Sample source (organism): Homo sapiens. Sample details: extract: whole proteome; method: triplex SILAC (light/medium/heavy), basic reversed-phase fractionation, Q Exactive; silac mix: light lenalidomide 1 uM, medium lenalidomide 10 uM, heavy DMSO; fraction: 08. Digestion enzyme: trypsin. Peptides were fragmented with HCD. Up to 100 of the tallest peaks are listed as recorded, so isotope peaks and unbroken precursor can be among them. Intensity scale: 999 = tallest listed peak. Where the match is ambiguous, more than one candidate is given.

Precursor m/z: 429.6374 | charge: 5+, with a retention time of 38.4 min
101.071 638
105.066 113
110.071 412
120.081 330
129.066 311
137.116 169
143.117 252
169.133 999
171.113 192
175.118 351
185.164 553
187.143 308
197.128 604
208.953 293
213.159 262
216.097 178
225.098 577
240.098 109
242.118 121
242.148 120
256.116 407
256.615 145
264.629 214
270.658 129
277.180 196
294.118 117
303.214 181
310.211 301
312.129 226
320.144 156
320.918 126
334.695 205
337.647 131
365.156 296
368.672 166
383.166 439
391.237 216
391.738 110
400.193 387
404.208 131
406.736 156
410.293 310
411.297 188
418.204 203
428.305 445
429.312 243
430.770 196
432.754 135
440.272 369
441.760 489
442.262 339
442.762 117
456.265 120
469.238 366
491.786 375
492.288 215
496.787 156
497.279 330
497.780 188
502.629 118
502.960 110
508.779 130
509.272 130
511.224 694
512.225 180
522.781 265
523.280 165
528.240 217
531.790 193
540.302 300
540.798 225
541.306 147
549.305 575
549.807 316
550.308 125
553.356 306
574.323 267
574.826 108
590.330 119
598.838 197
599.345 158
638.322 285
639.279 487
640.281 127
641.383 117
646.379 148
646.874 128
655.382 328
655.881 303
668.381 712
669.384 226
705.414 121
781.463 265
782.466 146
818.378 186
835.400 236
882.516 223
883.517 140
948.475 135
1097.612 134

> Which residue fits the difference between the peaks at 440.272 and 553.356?
They sit 113.084 apart, and that matches leucine or isoleucine (L/I) (residue mass 113.084).

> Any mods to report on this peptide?
No modification to report.

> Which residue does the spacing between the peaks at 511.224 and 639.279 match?
The gap comes to 128.055. The residue that fits is glutamine (Q), residue mass 128.059.

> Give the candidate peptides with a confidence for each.
SHSAQQPVLVSQTLDIHKR
Match probability: 99%

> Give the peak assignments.
y1+ 175.118, y2+ 303.214, y3+ 440.272, y4+ 553.356, y4++ 277.180, y5+ 668.381, y5++ 334.695, y6+ 781.463, y6++ 391.237, y7+ 882.516, y7++ 441.760, y9+ 1097.612, y9++ 549.305, y10++ 598.838, y11++ 655.382, y13+++ 502.629, b2+ 225.098, b3+ 312.129, b4+ 383.166, b5+ 511.224, b5++ 256.116, b6+ 639.279, b6++ 320.144, b7++ 368.672, b8+ 835.400, b8++ 418.204, b9+ 948.475, y7-H2O++ 432.754, y8-H2O++ 496.787, y8-NH3++ 497.279, y9-H2O++ 540.302, y10-NH3++ 590.330, y11-H2O++ 646.379, b3-H2O+ 294.118, b4-H2O+ 365.156, b8-NH3+ 818.378, int(PV-CO) 169.133, int(VL-CO) 185.164, int(PV) 197.128, int(VL) 213.159, int(SQ) 216.097, int(PVL) 310.211, immonium Q 101.071, immonium H 110.071, b5++ isotope 256.615, y6++ isotope 391.738, y7++ isotope 442.262, y7++ 2nd isotope 442.762, y8-NH3++ isotope 497.780, y13+++ isotope 502.960, b5+ isotope 512.225, y9++ isotope 549.807, y9++ 2nd isotope 550.308, y10++ isotope 599.345, b6+ isotope 640.281, y11++ isotope 655.881, y5+ isotope 669.384, y6+ isotope 782.466, y7+ isotope 883.517

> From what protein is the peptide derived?
Zinc finger transcription factor Trps1 (TRPS1, Q9UHF7), residues 1013 to 1031.

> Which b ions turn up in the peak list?
b2, b3, b4, b5, b6, b7, b8 and b9.